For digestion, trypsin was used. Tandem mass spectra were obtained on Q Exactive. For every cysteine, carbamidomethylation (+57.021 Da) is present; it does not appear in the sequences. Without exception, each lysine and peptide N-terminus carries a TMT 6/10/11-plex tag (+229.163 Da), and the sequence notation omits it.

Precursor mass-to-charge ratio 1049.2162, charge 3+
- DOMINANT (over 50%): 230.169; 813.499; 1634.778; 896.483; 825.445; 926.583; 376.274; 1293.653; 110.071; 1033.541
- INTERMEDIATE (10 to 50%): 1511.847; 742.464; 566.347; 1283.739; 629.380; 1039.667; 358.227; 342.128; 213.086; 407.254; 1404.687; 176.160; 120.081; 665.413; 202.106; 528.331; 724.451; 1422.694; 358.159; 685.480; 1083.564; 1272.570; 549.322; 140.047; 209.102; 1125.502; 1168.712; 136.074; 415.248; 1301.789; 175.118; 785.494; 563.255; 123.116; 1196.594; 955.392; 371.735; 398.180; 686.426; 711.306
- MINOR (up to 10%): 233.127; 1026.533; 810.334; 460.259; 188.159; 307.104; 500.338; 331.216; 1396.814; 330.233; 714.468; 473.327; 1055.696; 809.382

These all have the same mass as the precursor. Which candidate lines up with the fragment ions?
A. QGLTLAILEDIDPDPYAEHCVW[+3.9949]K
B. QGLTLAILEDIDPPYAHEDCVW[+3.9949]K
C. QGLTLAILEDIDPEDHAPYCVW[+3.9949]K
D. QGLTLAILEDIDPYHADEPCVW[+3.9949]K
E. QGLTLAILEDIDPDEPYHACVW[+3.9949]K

It is E, QGLTLAILEDIDPDEPYHACVW[+3.9949]K.

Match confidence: 90%
Marked peaks:
110.071  imm. H
136.074  imm. Y
209.102  internal HA
213.086  internal DP
230.169  whole tag
330.233  a1+
342.128  internal PDE
358.159  internal LED
358.227  b1+
376.274  y1+
398.180  internal PYH
415.248  b2+
500.338  a3+
528.331  b3+
549.322  y2-NH3+
566.347  y2+
629.380  b4+
665.413  y3+
714.468  a5+
724.451  b5-H2O+
742.464  b5+
809.382  y11-NH3++
813.499  b6+
825.445  y4+
896.483  y5+
926.583  b7+
1033.541  y6+
1039.667  b8+
1168.712  b9+
1196.594  y7+
1283.739  b10+
1293.653  y8+
1396.814  b11+
1404.687  y9-H2O+
1422.694  y9+
1511.847  b12+
1634.778  y11+